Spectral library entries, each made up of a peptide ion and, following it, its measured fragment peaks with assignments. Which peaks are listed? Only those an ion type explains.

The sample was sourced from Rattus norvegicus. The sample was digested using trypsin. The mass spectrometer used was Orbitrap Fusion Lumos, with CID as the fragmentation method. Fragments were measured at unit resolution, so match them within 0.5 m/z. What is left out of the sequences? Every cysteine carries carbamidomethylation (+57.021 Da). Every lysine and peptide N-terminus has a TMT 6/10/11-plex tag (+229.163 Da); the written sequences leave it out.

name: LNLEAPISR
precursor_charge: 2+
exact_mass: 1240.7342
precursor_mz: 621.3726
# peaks
	315.23 | 129 "a1"
	343.29 | 193 "b1"
	429.26 | 83 "a2"
	455.26 | 122 "y4-NH3"
	457.26 | 188 "b2"
	458.26 | 71 "b2 isotope"
	542.36 | 106 "a3"
	543.29 | 928 "y5"
	544.29 | 85 "y5 isotope"
	612.50 | 999 "p-H2O^2"
	671.44 | 90 "a4"
	672.39 | 231 "y6"
	699.42 | 974 "b4"
	700.24 | 103 "b4 isotope"
	770.47 | 712 "b5"
	785.31 | 201 "y7"
	899.47 | 544 "y8"
	900.50 | 83 "y8 isotope"
	980.55 | 256 "b7"
	1049.66 | 85 "b8-H2O"
	1067.60 | 92 "b8"
P(correct): 99%

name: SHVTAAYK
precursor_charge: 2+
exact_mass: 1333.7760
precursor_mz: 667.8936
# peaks
	289.31 | 39 "a1"
	317.16 | 116 "b1"
	376.32 | 192 "y1"
	426.25 | 106 "a2"
	454.30 | 317 "b2"
	525.35 | 140 "a3"
	539.34 | 307 "y2"
	553.30 | 526 "b3"
	554.26 | 29 "b3 isotope"
	610.43 | 425 "y3"
	611.26 | 28 "y3 isotope"
	636.46 | 55 "b4-H2O"
	654.39 | 109 "b4"
	658.89 | 750 "p-H2O^2"
	681.47 | 250 "y4"
	707.35 | 112 "b5-H2O"
	725.38 | 202 "b5"
	726.36 | 25 "b5 isotope"
	782.42 | 999 "y5"
	783.40 | 99 "y5 isotope"
	796.44 | 331 "b6"
	881.59 | 478 "y6"
	882.55 | 29 "y6 isotope"
	959.47 | 118 "b7"
	1018.62 | 434 "y7"
	1019.52 | 27 "y7 isotope"
P(correct): 99%

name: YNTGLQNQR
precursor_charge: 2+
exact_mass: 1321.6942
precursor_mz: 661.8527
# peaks
	286.07 | 27 "y2-NH3"
	303.22 | 26 "y2"
	365.18 | 64 "a1"
	393.21 | 188 "b1"
	417.16 | 29 "y3"
	479.28 | 39 "a2"
	507.21 | 172 "b2"
	545.21 | 63 "y4"
	580.23 | 41 "a3"
	590.29 | 42 "b3-H2O"
	608.34 | 216 "b3"
	609.19 | 25 "b3 isotope"
	653.09 | 999 "p-H2O^2"
	665.26 | 87 "b4"
	715.33 | 174 "y6"
	716.33 | 27 "y6 isotope"
	760.32 | 29 "b5-H2O"
	778.40 | 358 "b5"
	798.42 | 34 "y7-H2O"
	816.40 | 167 "y7"
	906.47 | 449 "b6"
	912.44 | 26 "y8-H2O"
	913.42 | 62 "y8-NH3"
	930.42 | 446 "y8"
	931.31 | 35 "y8 isotope"
	1020.50 | 136 "b7"
	1148.62 | 148 "b8"
P(correct): 99%